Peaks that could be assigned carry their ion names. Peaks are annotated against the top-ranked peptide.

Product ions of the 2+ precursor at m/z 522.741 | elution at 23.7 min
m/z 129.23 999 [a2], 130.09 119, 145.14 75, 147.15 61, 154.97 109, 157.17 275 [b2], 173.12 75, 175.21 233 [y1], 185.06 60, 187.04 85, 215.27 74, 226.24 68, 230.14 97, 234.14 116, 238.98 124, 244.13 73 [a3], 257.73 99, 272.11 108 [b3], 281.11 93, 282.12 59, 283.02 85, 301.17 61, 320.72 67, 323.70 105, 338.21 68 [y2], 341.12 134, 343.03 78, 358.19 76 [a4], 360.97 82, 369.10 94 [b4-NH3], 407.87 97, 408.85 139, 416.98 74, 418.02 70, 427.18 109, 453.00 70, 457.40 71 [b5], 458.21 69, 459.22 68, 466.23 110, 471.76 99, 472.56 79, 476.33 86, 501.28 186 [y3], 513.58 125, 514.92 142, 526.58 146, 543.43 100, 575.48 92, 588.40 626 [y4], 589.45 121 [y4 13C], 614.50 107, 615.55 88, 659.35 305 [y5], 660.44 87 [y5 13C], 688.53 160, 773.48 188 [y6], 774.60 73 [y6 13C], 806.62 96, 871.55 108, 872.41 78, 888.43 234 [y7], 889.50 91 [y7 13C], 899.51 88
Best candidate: GVDNASYYR (confidence 0.99)
PTMs: none | Chemical formula: C45H65N13O16 | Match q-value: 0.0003 | From protein: Glycogen debranching enzyme (glgX, A0A1S1P9I3) | Position in protein: 304-312 | Organism: Methylorubrum extorquens

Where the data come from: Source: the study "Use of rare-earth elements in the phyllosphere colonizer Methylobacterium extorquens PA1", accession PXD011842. Organism of origin: Methylorubrum extorquens PA1. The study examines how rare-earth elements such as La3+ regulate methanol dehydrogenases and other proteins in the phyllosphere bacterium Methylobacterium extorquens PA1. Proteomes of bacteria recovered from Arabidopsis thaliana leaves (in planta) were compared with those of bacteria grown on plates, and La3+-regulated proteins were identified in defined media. Recorded for this sample: strain: PA1; material: bacterial cells. Proteins were digested with trypsin. Spectra from Orbitrap Fusion, fragmentation method HCD. The fragment scans are low resolution (about ±0.5 m/z).